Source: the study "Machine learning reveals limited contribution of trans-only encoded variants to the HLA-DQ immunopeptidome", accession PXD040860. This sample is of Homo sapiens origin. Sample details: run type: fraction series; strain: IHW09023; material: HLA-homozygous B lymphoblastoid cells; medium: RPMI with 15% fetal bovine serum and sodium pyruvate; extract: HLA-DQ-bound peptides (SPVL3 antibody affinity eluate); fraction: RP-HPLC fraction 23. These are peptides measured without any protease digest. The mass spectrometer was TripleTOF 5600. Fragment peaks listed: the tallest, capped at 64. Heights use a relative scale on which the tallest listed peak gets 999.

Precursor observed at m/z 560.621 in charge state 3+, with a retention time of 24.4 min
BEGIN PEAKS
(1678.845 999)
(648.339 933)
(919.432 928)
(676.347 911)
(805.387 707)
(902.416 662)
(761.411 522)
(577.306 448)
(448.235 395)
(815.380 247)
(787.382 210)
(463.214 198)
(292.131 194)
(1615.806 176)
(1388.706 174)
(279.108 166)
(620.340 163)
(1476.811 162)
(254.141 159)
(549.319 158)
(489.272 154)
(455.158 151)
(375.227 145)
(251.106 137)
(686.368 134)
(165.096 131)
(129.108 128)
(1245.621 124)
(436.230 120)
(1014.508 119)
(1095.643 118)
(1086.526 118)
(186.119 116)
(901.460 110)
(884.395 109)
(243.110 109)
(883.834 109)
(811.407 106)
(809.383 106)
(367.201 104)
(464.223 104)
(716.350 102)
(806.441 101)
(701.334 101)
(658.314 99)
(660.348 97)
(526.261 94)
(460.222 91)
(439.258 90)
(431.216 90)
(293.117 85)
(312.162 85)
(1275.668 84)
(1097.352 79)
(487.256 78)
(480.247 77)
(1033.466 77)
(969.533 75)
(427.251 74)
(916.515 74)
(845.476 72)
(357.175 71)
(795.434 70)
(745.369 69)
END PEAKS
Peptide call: GKDYIALNEDLRSW
How sure: 50%
Alternatives: GKDYLALNEDLRSW - 50%
Peak assignments, taking the likeliest candidate: 292.131 y2, 448.235 y3, 676.347 y5, 805.387 y6, 919.432 y7, 460.222 y7++, 186.119 b2, 464.223 b4, 577.306 b5, 648.339 b6, 761.411 b7, 1388.706 b12, 431.216 y3-NH3, 787.382 y6-H2O, 902.416 y7-NH3, 1014.508 y8-H2O, 1086.526 y9-NH3, 686.368 b12-NH3++, 620.340 a6, 357.175 int LNE, 463.214 int DYIA